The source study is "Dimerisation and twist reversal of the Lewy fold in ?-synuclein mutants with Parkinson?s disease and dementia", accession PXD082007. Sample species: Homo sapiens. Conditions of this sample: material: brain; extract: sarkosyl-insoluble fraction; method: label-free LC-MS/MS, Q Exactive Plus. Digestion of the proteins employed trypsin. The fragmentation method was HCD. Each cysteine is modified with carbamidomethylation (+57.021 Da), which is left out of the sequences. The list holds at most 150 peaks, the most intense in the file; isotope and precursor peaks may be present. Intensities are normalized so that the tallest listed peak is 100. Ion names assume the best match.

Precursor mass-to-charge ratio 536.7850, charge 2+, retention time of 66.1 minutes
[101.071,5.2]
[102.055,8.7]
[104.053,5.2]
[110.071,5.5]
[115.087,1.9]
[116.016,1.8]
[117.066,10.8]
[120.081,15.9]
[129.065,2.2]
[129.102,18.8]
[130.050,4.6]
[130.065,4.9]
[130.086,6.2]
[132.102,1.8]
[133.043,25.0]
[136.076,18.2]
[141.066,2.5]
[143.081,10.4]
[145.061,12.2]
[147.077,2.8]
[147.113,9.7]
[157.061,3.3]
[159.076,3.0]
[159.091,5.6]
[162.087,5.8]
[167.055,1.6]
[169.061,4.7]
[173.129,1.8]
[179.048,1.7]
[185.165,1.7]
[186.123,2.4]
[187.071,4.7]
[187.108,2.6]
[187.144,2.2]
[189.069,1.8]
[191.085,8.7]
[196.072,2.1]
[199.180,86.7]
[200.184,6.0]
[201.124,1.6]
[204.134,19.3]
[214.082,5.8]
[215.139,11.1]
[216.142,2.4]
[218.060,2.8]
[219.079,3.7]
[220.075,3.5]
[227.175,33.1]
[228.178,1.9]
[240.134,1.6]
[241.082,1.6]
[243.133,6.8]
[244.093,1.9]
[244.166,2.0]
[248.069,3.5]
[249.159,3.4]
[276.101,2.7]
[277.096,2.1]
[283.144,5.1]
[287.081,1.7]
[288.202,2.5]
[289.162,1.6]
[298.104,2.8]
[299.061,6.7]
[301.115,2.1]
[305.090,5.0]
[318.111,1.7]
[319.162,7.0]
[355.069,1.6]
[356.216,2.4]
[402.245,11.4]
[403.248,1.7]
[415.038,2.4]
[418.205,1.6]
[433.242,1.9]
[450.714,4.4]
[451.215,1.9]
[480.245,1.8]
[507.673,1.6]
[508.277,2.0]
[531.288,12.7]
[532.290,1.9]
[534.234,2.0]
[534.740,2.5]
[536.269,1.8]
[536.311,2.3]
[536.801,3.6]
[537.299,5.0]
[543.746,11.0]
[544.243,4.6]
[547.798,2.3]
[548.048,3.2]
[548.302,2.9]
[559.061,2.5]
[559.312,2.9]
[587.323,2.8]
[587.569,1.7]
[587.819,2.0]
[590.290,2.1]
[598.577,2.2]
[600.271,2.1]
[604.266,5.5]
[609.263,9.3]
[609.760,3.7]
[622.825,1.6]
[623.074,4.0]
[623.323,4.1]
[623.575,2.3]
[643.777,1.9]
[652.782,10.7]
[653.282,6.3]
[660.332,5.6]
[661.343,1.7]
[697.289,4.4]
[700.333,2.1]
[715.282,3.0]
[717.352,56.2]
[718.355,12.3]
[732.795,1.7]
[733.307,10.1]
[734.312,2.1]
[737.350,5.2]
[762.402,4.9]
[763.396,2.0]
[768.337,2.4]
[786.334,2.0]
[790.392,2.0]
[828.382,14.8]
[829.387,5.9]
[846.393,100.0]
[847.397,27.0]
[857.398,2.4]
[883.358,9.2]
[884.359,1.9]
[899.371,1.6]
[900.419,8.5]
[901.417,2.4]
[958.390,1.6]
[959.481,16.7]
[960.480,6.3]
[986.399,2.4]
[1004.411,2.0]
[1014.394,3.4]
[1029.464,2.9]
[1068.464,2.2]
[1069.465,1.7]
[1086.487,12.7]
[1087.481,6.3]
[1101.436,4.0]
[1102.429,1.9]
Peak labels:
y1+	132.102
y2+	288.202
y3+	402.245
y4+	531.288
y5+	660.332
y6+	717.352
y7+	846.393
y8+	959.481
y8++	480.245
b2+	227.175
b3+	356.216
y7-H2O+	828.382
b7-NH3+	768.337
a2+	199.180
int. EG-CO	159.076
int. EG-H2O	169.061
int. EG	187.071
int. LE-CO	215.139
int. LE	243.133
int. EN	244.093
E immonium	102.055
a2+ iso1	200.184
int. LE-CO iso1	216.142
b2+ iso1	228.178
y3+ iso1	403.248
y4+ iso1	532.290
y6+ iso1	718.355
y7-H2O+ iso1	829.387
y7+ iso1	847.397
y8+ iso1	960.480
ID: LLEGEENRI
Match probability: 99%
Next best: none close
Modified residues: none | Calculated mass: 1071.5560 Da | Intensity explained: 46% | Backbone bonds with an ion: 8 of 8 | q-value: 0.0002 | Protein match: Glial fibrillary acidic protein (GFAP, P14136) | Termini: one end was not made by the enzyme | Order not fixed by the main ion series: none